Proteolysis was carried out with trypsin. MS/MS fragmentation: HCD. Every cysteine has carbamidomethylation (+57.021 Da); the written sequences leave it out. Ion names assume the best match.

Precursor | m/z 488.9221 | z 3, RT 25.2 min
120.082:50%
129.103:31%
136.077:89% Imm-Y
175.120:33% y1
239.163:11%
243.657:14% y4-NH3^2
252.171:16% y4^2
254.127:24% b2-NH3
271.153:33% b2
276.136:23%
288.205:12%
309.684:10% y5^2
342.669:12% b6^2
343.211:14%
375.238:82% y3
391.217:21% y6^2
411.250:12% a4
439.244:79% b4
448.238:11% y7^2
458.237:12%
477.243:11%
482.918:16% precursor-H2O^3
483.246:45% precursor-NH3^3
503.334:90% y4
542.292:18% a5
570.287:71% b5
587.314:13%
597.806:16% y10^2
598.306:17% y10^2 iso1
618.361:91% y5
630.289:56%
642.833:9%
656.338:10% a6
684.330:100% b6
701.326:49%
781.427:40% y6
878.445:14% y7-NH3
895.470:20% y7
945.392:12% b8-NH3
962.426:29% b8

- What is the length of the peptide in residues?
  12 residues in total.

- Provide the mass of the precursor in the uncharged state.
  1463.744 Da, calculated as (m/z − 1.00728) × 3.

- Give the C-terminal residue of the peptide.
  Arginine, symbol R.

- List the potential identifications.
  NRPAMNYDKLSR - very strong

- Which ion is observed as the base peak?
  m/z: 684.330 | Ion: b6 | Description: the first 6 residues (NRPAMN), charge 1+